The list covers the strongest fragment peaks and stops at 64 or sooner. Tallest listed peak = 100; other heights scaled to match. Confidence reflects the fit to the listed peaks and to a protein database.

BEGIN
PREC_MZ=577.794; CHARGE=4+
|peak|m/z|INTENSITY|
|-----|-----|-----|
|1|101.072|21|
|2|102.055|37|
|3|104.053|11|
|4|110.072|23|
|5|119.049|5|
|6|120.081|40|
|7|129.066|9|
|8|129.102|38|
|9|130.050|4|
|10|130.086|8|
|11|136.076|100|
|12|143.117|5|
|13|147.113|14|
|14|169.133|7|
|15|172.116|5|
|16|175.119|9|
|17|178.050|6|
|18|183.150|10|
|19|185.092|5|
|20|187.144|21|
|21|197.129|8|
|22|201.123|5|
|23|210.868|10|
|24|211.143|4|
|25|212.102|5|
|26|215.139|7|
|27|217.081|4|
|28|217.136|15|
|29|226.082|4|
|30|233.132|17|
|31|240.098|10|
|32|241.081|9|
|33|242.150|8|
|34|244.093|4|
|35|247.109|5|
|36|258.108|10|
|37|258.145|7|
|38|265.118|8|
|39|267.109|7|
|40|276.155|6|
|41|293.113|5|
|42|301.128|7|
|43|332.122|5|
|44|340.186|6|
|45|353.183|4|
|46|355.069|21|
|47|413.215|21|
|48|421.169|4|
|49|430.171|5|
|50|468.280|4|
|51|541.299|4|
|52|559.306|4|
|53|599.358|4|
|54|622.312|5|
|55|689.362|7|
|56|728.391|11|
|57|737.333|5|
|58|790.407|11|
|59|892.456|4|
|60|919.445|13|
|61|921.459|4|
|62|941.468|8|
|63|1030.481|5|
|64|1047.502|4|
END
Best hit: M[+15.9949]IKPIEYEQLQETLYHEK, probability 99%
Chemical formula: C104H162N24O33S; Monoisotopic mass: 2307.1457 Da; Cleavages seen: 9 of 17; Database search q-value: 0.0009; Protein: Uncharacterized zinc protease YmfH (ymfH, O31766); Order not shown by the fragments: M1-I5, Y7-L10, L14-Y15
Interpreted peaks: 147.113 -> y1, 276.155 -> y2, 413.215 -> y3, 689.362 -> y5, 790.407 -> y6, 919.445 -> y7, 1047.502 -> y8, 599.358 -> b5, 728.391 -> b6, 129.102 -> y1-H2O, 130.086 -> y1-NH3, 258.145 -> y2-H2O, 1030.481 -> y8-NH3, 197.129 -> b2-CH4SO, 233.132 -> a2, 340.186 -> int PIE, 421.169 -> int YEQ, 430.171 -> int YHE, 468.280 -> int KPIE, 101.072 -> imm(Q), 102.055 -> imm(E), 104.053 -> imm(M), 110.072 -> imm(H), 136.076 -> imm(Y)

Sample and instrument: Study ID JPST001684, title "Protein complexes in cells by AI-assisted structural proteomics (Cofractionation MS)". Sample species: Bacillus subtilis subsp. subtilis str. 168. Sample conditions: strain: 168. The enzyme used for digestion was trypsin. Spectra from Q Exactive.